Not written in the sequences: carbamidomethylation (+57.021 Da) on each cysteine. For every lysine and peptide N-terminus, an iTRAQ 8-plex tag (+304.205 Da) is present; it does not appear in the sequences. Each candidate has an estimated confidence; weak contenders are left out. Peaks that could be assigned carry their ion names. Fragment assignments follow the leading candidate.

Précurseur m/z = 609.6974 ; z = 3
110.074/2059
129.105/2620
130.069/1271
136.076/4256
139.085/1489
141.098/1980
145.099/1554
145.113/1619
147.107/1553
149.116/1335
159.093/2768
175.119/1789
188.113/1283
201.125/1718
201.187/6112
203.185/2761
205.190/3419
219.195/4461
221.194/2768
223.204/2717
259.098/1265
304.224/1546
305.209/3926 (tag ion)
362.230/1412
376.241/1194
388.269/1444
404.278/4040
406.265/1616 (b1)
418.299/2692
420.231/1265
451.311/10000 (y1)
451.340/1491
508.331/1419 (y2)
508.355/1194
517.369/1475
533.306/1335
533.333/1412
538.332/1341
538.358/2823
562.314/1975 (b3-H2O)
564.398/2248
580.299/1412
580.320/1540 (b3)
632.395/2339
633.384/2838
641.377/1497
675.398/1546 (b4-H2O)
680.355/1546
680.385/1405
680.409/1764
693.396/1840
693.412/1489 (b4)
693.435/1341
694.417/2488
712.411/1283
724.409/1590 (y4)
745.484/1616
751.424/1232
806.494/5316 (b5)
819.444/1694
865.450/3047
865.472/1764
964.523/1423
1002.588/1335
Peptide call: TSSIIIALTDGK
Assignment confidence: 90%
Modifications: only the fixed ones
Formula: C67[13C]14H143N19[15N]2O25
Calculated monoisotopic mass: 1826.0974 Da
Precursor error: -14.8 ppm
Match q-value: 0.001
Protein: Anthrax toxin receptor (ANTXR2, A0ABI7Y3E7)
Residues: 139-150
Taxon: Felis catus
Precursor neutral mass: 1826.070 Da

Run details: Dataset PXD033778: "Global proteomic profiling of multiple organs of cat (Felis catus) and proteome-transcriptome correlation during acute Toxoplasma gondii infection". The origin of the sample is Felis catus. Sample details: time: 7 days post-infection. The digest was prepared with trypsin. Spectra were acquired on TripleTOF 5600.